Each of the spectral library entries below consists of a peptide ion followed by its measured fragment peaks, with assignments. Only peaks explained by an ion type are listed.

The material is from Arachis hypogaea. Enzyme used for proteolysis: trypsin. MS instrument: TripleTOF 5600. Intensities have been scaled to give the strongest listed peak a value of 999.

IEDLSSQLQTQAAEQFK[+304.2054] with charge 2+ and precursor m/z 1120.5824
305.215, 277 <tag ion>
358.158, 880 <b(3)>
358.175, 278 <int. QTQ>
451.312, 999 <y(1)>
471.243, 300 <b(4)>
540.269, 288 <b(5)-H2O>
598.378, 638 <y(2)>
726.443, 488 <y(3)>
755.340, 352 <b(7)-H2O>
773.352, 393 <b(7)>
855.486, 836 <y(4)>
886.441, 441 <b(8)>
926.527, 858 <y(5)>
997.499, 415 <b(9)-NH3>
997.549, 696 <y(6)>
1097.543, 304 <b(10)-H2O>
1125.615, 868 <y(7)>
1208.612, 282 <y(8)-H2O>
1226.658, 490 <y(8)>
1337.668, 347 <y(9)-NH3>
1354.734, 934 <y(9)>
1467.784, 710 <y(10)>
Estimated probability: 99%

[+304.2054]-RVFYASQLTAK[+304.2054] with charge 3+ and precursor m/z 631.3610
136.077, 452 <imm. Y>
451.316, 999 <y(1)>
522.357, 678 <y(2)>
543.362, 346 <b(2)-NH3>
578.807, 345 <b(7)++>
623.405, 325 <y(3)>
690.422, 383 <b(3)-NH3>
842.510, 344 <a(4)>
870.501, 353 <b(4)>
941.534, 532 <b(5)>
1000.588, 463 <a(6)>
1010.591, 329 <b(6)-H2O>
1028.575, 363 <b(6)>
1138.635, 561 <b(7)-H2O>
1156.659, 740 <b(7)>
Estimated probability: 99%

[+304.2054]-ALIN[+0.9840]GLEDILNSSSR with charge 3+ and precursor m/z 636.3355
175.120, 348 <y(1)>
376.247, 999 <b(1)>
436.218, 184 <y(4)>
461.333, 314 <a(2)>
489.344, 562 <b(2)>
533.234, 306 <y(5)-NH3>
550.254, 579 <y(5)>
602.413, 255 <b(3)>
663.349, 395 <y(6)>
717.446, 185 <b(4)>
774.466, 419 <b(5)>
776.432, 469 <y(7)>
891.475, 255 <y(8)>
1020.486, 230 <y(9)>
1131.618, 440 <b(8)>
Estimated probability: 99%

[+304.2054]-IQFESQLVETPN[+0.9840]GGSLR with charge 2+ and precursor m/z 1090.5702
175.120, 22 <y(1)>
305.209, 20 <tag ion>
418.296, 91 <b(1)>
489.287, 218 <y(5)>
546.357, 27 <b(2)>
586.287, 13 <y(6)-H2O>
604.297, 22 <y(6)>
684.317, 16 <y(7)-NH3>
693.422, 13 <b(3)>
701.361, 16 <y(7)>
802.403, 29 <y(8)>
931.429, 30 <y(9)>
1030.509, 29 <y(10)>
1081.573, 16 <prec-H2O++>
1082.031, 15 <prec-NH3++>
1143.600, 21 <y(11)>
1150.654, 15 <b(7)>
1378.769, 13 <b(9)>
1479.769, 17 <b(10)>
2180.146, 999 <prec>
Estimated probability: 98%